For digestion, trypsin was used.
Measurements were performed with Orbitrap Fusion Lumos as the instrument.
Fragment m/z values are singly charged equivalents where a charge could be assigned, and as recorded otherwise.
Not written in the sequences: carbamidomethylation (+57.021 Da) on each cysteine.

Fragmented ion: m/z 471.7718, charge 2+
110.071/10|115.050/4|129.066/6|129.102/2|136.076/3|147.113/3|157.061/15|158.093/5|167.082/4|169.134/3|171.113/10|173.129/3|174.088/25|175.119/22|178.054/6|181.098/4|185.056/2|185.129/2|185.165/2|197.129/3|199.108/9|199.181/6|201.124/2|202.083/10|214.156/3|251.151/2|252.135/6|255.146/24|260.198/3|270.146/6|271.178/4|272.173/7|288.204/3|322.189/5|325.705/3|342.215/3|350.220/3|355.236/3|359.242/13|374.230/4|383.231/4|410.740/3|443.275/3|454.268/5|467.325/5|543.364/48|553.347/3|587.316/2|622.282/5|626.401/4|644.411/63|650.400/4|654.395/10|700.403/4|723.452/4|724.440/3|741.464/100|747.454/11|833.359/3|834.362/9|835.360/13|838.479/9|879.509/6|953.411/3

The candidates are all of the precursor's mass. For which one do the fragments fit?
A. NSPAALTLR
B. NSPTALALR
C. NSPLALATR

B: NSPTALALR. The matched b and y ions number 5 for A, 7 for B and 4 for C.

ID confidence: 0.99
Interpreted peaks: 741.464: y7 | 644.411: y6 | 543.364: y5 | 174.088: a2 | 175.119: y1 | 359.242: y3 | 171.113: internal PT-CO | 202.083: b2 | 199.108: internal PT | 252.135: internal PTA-H2O | 270.146: internal PTA | 454.268: internal PTALA | 158.093: y1-NH3 | 181.098: internal PT-H2O | 723.452: y7-H2O | 271.178: y2-NH3 | 626.401: y6-H2O | 383.231: internal PTAL | 288.204: y2 | 342.215: y3-NH3 | 724.440: y7-NH3 | 185.129: internal AL | 185.056: b2-NH3